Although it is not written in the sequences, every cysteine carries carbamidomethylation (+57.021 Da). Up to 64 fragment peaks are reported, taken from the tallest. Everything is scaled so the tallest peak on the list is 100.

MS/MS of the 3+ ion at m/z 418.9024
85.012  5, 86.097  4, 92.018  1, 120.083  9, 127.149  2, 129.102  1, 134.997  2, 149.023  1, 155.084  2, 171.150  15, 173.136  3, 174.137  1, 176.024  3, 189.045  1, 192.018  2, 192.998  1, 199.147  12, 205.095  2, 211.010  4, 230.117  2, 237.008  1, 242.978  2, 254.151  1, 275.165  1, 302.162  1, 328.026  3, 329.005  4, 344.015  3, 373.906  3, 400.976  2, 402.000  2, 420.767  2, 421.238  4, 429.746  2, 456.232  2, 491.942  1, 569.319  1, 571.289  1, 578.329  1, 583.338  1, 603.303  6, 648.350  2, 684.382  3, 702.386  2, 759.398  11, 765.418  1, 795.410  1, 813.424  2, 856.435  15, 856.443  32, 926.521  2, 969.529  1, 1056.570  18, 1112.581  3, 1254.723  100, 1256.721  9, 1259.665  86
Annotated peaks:
imm. L/I	86.097
imm. F	120.083
a2	171.150
b2	199.147
int(PGV)	254.151
y4	456.232
y11-H2O^2+	569.319
y11^2+	578.329
y5	603.303
y7	759.398
y8	856.443
y9	969.529
y10	1056.570
Putative IDs:
1) VVSLPGVFSHGR [99%]
Mods: none
Theoretical neutral mass: 1253.6881 Da
Bond coverage: 7 of 11
Order not shown by the fragments: G6-V7, S9-R12

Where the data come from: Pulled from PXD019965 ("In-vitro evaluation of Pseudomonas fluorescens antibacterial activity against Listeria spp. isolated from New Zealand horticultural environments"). Sampled organism(s): Pseudomonas fluorescens. Conditions of this sample: material: cells; medium: BHI broth; time: 24 h growth; extract: whole-cell lysate, tryptic digest. Digestion: trypsin. Recorded on TripleTOF 6600.